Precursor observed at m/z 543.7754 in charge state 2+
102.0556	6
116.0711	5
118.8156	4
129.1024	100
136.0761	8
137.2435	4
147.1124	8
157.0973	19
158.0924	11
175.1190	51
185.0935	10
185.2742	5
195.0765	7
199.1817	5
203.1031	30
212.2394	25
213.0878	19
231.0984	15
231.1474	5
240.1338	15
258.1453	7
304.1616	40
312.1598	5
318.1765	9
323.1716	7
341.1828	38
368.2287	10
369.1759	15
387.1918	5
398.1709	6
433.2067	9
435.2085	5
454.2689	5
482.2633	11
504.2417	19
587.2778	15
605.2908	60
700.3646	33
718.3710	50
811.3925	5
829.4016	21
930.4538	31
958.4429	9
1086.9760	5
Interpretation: KEEHDTLSK
Confidence in the match: firm, 99%
Modifications: none
Formula: C45H75N13O18
Calculated monoisotopic mass: 1085.5353 Da
Precursor mass error: +0.9 ppm
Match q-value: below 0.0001
Protein: Uncharacterized HTH-type transcriptional regulator YwaE (ywaE, P25150)
Location: 12-20
Taxon: Bacillus subtilis
Measured neutral mass: 1085.536 Da
Residues the ladder does not order: H4-S8
Identified fragments: 147.1124 (y1), 700.3646 (y6), 829.4016 (y7), 958.4429 (y8), 258.1453 (b2), 387.1918 (b3), 129.1024 (y1-H2O), 811.3925 (y7-H2O), 240.1338 (b2-H2O), 369.1759 (b3-H2O), 102.0556 (imm(E))

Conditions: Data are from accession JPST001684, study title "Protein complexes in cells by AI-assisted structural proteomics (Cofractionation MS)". The material is from Bacillus subtilis subsp. subtilis str. 168. Sample details: strain: 168. enzyme=trypsin. The spectra were recorded on Q Exactive.